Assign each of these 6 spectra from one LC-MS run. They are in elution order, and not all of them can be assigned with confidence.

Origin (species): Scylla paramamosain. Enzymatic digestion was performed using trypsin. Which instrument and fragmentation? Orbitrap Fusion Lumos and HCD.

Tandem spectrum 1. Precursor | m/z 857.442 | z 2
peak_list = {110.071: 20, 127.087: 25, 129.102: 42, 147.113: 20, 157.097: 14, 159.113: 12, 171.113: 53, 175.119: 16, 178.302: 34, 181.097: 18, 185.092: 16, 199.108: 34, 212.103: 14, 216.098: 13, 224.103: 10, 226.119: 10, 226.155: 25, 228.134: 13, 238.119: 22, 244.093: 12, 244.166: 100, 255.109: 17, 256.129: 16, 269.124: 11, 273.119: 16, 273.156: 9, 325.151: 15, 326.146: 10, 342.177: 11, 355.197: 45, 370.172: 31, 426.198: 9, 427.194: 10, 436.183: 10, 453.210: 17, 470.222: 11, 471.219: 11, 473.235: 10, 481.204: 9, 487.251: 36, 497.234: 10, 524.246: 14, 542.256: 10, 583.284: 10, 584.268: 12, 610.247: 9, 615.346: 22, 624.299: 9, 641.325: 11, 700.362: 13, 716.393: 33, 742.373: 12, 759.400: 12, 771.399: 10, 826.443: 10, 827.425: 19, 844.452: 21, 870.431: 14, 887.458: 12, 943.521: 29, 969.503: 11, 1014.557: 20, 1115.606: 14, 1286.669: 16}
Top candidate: not identified

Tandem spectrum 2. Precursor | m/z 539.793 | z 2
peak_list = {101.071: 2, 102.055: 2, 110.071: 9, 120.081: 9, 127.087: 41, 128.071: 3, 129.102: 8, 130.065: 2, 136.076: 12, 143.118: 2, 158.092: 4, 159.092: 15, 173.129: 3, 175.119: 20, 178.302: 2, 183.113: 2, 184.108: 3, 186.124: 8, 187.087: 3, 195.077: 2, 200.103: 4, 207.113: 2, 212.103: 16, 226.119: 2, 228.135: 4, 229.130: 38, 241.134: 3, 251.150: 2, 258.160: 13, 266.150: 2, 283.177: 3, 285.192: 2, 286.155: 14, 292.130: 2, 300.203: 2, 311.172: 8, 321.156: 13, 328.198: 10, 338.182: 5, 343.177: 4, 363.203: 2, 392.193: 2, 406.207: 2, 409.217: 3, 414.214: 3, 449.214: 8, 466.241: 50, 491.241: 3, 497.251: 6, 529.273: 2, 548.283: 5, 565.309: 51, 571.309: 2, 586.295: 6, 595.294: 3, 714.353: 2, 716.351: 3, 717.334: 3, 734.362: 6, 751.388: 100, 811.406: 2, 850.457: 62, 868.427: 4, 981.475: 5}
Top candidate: GK[+43.0058]VWVGAYR (85%); [+43.0058]-GKVWVGAYR (5%)
Assignments under the best match:
m/z 175.119: y1
m/z 338.182: y2
m/z 409.217: y3
m/z 466.241: y4
m/z 565.309: y5
m/z 751.388: y6
m/z 850.457: y7
m/z 229.130: b2
m/z 328.198: b3
m/z 158.092: y1-NH3
m/z 321.156: y2-NH3
m/z 392.193: y3-NH3
m/z 449.214: y4-NH3
m/z 548.283: y5-NH3
m/z 734.362: y6-NH3
m/z 212.103: b2-NH3
m/z 311.172: b3-NH3
m/z 497.251: b4-NH3
m/z 300.203: a3
m/z 228.135: internal VGA
m/z 258.160: internal VW-CO
m/z 286.155: internal VW
m/z 292.130: internal GAY
m/z 343.177: internal WVG
m/z 414.214: internal WVGA
m/z 136.076: imm Y
m/z 159.092: imm W

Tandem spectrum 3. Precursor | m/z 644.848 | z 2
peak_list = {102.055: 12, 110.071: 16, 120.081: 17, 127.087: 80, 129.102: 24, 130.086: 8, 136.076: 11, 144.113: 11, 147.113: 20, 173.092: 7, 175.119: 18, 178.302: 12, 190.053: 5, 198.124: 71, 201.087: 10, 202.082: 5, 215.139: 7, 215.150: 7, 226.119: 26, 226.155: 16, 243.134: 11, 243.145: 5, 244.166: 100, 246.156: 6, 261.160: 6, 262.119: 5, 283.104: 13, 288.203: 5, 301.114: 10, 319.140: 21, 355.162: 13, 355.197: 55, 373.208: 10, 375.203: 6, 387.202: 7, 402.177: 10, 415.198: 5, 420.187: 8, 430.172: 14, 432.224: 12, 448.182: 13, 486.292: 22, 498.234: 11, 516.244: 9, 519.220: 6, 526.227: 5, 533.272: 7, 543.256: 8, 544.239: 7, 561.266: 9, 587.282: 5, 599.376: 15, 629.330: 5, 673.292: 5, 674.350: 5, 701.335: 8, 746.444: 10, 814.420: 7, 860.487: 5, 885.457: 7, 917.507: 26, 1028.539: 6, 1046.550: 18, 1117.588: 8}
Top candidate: K[+43.0058]AEGNFIIEPK (85%); another sequence or form (15%)
Assignments:
m/z 147.113: y1
m/z 244.166: y2
m/z 373.208: y3
m/z 486.292: y4
m/z 599.376: y5
m/z 746.444: y6
m/z 860.487: y7
m/z 917.507: y8
m/z 1046.550: y9
m/z 1117.588: y10
m/z 243.145: b2
m/z 543.256: b5
m/z 129.102: y1-H2O
m/z 130.086: y1-NH3
m/z 226.155: y2-H2O
m/z 355.197: y3-H2O
m/z 1028.539: y9-H2O
m/z 226.119: b2-NH3
m/z 355.162: b3-NH3
m/z 526.227: b5-NH3
m/z 673.292: b6-NH3
m/z 144.113: a1
m/z 215.150: a2
m/z 173.092: internal AE-CO
m/z 201.087: internal AE
m/z 215.139: internal IE-CO
m/z 243.134: internal IE
m/z 261.160: internal FI
m/z 262.119: internal NF
m/z 283.104: internal EGN-H2O
m/z 301.114: internal EGN
m/z 319.140: internal GNF
m/z 375.203: internal NFI
m/z 432.224: internal GNFI
m/z 448.182: internal EGNF
m/z 102.055: imm E
m/z 120.081: imm F

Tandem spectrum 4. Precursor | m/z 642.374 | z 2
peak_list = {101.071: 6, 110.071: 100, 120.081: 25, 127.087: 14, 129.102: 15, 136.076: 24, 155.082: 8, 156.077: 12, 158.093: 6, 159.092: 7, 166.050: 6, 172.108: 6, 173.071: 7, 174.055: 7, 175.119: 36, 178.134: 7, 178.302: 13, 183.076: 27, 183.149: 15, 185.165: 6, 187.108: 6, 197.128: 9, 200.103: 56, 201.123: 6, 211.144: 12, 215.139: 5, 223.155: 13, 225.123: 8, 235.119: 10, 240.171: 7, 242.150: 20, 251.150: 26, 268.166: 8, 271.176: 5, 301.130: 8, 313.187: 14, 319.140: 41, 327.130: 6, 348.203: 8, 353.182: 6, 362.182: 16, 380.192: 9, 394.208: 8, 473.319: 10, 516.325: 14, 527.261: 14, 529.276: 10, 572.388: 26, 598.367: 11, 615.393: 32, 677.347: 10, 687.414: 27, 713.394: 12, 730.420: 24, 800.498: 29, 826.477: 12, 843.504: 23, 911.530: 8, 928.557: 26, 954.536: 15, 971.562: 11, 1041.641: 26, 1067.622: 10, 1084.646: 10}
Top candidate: AQLQIDVGK[+43.0058]IR (85%); another sequence or form (15%)
Assignments:
m/z 175.119: y1
m/z 516.325: y4
m/z 615.393: y5
m/z 730.420: y6
m/z 843.504: y7
m/z 971.562: y8
m/z 1084.646: y9
m/z 200.103: b2
m/z 313.187: b3
m/z 158.093: y1-NH3
m/z 271.176: y2-NH3
m/z 598.367: y5-NH3
m/z 713.394: y6-NH3
m/z 826.477: y7-NH3
m/z 954.536: y8-NH3
m/z 1067.622: y9-NH3
m/z 183.076: b2-NH3
m/z 172.108: a2
m/z 101.071: imm Q

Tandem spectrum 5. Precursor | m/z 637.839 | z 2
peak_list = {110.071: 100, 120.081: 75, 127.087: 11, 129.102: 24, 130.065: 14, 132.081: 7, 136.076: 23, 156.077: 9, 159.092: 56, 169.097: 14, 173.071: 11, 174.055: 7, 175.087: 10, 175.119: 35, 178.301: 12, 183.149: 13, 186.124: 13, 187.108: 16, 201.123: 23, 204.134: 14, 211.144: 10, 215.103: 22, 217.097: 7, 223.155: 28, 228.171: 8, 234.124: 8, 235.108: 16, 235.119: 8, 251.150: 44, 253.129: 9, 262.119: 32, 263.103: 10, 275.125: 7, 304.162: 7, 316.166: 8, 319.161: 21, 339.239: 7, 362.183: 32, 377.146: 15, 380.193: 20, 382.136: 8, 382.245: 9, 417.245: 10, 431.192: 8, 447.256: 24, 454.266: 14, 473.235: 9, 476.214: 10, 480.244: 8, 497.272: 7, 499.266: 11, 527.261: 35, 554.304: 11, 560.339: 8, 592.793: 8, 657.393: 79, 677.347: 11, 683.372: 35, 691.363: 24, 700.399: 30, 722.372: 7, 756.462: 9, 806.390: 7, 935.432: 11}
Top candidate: unknown

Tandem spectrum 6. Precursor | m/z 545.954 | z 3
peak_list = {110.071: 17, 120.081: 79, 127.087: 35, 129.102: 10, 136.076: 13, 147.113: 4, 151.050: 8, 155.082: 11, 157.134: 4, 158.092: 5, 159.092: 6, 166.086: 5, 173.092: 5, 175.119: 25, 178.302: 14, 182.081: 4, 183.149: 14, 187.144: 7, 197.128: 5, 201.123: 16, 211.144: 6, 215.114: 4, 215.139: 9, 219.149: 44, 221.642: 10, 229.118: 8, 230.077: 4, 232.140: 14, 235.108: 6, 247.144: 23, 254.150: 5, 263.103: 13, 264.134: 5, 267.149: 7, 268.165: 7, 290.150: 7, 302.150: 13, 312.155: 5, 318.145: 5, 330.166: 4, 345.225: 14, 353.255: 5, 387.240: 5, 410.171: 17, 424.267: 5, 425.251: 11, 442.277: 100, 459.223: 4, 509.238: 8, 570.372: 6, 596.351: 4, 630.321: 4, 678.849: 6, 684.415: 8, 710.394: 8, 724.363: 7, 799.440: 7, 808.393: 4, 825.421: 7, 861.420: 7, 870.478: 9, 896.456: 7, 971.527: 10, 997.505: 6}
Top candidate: unidentified